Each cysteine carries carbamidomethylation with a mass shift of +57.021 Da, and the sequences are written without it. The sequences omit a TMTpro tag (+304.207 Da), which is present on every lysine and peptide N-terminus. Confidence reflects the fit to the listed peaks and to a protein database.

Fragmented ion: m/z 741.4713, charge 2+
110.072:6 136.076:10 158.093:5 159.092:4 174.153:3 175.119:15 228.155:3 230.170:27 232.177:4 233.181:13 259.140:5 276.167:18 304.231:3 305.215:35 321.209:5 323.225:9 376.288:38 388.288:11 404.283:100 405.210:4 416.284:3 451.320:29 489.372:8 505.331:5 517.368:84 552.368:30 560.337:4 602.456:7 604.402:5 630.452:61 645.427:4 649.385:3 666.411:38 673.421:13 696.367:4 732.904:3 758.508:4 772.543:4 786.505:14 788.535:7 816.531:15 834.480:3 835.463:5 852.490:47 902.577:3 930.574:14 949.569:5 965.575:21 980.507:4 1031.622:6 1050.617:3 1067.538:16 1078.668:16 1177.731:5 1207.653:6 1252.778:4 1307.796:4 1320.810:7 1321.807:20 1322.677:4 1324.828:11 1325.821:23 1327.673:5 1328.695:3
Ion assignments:
mz,ion
404.283,b1
517.368,b2
630.452,b3
852.490,y4
666.411,y3
376.288,a1
305.215,whole tag
552.368,y2
451.320,y1
965.575,y5
1078.668,y6
816.531,b4
930.574,b5
489.372,a2
788.535,a4
602.456,a3
1031.622,b6
835.463,y4-NH3
159.092,imm(W)
649.385,y3-NH3
834.480,y4-H2O
902.577,a5
Rank 1: VIIWNTK (99%)
Chemical formula: C58[13C]14H118N12[15N]4O16; Error: +1.2 ppm; Explained intensity: 64%; Bonds covered: 6 of 6; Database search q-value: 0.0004; From protein: Myoferlin (MYOF, Q9NZM1); Protein positions: 1792-1798; Neutral mass: 1480.928 Da; Order not shown by the fragments: none

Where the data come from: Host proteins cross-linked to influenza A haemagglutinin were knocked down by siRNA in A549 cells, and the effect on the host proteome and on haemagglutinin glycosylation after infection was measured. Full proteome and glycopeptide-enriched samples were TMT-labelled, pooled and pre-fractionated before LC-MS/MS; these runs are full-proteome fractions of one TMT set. Conditions of this sample: organism: Homo sapiens; influenza A virus; strain: A549; material: cells; fraction: F13. Digest: trypsin. Fragmentation type: HCD.